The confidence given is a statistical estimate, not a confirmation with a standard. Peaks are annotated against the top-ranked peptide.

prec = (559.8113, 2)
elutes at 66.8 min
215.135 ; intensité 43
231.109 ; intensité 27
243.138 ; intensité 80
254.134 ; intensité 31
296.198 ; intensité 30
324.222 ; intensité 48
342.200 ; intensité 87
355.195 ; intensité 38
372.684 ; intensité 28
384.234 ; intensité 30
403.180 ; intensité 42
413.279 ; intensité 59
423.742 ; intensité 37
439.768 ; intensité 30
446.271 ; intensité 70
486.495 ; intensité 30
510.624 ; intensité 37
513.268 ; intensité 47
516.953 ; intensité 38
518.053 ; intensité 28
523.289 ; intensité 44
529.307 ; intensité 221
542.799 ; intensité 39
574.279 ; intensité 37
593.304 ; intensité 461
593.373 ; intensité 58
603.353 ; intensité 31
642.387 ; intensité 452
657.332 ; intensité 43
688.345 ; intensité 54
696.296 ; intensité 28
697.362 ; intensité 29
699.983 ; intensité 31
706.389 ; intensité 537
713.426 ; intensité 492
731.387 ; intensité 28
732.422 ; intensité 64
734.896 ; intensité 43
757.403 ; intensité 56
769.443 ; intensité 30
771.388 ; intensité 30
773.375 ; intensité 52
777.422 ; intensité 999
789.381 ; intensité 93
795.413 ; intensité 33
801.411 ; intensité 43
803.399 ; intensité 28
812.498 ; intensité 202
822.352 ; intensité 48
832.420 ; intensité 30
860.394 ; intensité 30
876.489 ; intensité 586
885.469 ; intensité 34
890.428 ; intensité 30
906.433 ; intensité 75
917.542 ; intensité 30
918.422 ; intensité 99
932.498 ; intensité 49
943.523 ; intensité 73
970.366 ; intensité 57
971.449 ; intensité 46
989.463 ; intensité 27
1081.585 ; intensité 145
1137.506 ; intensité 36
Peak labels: y4 at 446.27, y5 at 593.30, y6 at 706.39, y7 at 777.42, y8 at 876.49, b3 at 342.20, y5-CH4SO at 529.31, y6-CH4SO at 642.39, y7-CH4SO at 713.43, y8-CH4SO at 812.50, a2 at 215.14
Rank 1: ELVALM[Oxidation]SAIR
Confidence: 99%
Calculated mass: 1117.6165 Da; Precursor mass error: -7.6 ppm; Protein's organism: Homo sapiens; Residues whose order the peaks leave open: E1-L2, S7-R10

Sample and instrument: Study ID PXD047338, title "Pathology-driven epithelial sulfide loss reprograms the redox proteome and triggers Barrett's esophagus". Species of origin: Homo sapiens. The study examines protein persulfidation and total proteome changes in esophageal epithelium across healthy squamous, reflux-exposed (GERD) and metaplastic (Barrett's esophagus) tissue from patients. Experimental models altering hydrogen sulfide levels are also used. The sample: material: esophageal biopsy. The peptides result from digestion with trypsin. Mass spectrometer used: timsTOF Pro 2.